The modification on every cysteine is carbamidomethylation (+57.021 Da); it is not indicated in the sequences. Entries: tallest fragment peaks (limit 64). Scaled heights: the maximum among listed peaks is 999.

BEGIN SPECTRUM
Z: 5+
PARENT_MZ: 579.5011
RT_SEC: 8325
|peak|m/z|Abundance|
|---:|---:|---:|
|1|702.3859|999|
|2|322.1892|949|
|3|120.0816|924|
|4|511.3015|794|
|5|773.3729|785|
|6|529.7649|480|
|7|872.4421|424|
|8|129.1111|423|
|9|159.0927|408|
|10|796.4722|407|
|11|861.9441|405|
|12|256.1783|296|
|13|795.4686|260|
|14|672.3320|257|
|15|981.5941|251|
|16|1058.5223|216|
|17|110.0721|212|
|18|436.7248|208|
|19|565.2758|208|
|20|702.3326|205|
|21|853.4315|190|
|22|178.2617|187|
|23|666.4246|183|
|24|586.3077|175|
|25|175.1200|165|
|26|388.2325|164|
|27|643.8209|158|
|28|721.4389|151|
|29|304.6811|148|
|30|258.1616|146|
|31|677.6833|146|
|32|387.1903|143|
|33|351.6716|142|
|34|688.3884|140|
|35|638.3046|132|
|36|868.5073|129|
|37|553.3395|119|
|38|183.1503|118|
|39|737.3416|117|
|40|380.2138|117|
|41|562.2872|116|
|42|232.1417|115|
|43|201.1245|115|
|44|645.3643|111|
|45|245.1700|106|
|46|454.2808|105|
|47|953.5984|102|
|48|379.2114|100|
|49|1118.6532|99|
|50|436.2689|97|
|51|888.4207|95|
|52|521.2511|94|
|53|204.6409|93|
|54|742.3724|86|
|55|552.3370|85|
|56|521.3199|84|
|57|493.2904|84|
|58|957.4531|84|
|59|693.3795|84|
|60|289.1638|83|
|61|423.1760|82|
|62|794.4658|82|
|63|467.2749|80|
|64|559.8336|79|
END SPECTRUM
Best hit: RVPTGPIFIHGGGNFGDIWVAHQDFR (confidence 99%)
Formula: C134H193N39O34
Mass error: +4.1 ppm
Matched intensity: 73%
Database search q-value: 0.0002
Protein's organism: Rhizobium etli
Order not shown by the fragments: R1-V2, P3-T4, Q23-D24
Ion assignments:
175.1200 → y1
322.1892 → y2
565.2758 → y4
702.3326 → y5
351.6716 → y5++
773.3729 → y6
387.1903 → y6++
872.4421 → y7
436.7248 → y7++
1058.5223 → y8
529.7649 → y8++
586.3077 → y9++
643.8209 → y10++
672.3320 → y11++
888.4207 → y16++
638.3046 → y17+++
256.1783 → b2
454.2808 → b4
511.3015 → b5
304.6811 → b6++
721.4389 → b7
868.5073 → b8
981.5941 → b9
1118.6532 → b10
559.8336 → b10++
645.3643 → b13++
702.3859 → b14++
861.9441 → b17++
521.2511 → y8-NH3++
436.2689 → b4-H2O
493.2904 → b5-H2O
693.3795 → b14-H2O++
853.4315 → b17-NH3++
953.5984 → a9
110.0721 → imm. H
120.0816 → imm. F
159.0927 → imm. W

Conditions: Sample source (organism): Rhizobium etli CFN 42. The digesting enzyme was trypsin. Instrument: LTQ, HCD.